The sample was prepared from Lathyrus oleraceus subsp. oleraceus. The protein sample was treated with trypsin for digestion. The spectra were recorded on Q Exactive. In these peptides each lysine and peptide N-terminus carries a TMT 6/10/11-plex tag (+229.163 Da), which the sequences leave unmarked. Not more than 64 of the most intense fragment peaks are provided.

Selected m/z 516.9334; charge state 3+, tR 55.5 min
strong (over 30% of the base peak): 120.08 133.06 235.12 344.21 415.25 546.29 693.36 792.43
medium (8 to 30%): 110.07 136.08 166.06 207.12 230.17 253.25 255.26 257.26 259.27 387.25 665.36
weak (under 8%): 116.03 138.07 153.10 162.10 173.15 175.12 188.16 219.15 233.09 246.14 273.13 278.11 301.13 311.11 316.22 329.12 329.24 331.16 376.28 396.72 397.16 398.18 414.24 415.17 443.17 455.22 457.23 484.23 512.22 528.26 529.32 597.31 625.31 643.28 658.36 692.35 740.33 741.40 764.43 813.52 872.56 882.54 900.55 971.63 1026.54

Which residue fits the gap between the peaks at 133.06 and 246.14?
The difference is 113.08, which corresponds to leucine or isoleucine (L/I), residue mass 113.08.

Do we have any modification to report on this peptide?
No modifications to list.

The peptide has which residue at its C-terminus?
Asparagine, i.e. N.

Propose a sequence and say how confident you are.
NAMFVPHYNLN
Confidence: high
Alternatives: none

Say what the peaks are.
ion	m/z
y1	133.06
y2	246.14
b1	344.21
b2	415.25
b3	546.29
b4	693.36
b5	792.43
b7	1026.54
y1-NH3	116.03
y5-NH3	643.28
y6-NH3	740.33
a1	316.22
a2	387.25
a4	665.36
a5	764.43
int PH-CO	207.12
int PH	235.12
int HY-CO	273.13
int YN	278.11
int HY	301.13
int PHY	398.18
int HYN	415.17
int PHYN	512.22
int HYNL	528.26
int PHYNL	625.31
imm H	110.07
imm F	120.08
imm Y	136.08
intact tag	230.17

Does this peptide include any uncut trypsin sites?
No missed cleavages.

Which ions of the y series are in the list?
y1 and y2.

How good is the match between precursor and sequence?
The expected m/z is 516.9325, making the error +1.7 ppm.

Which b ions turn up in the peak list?
b1, b2, b3, b4, b5 and b7.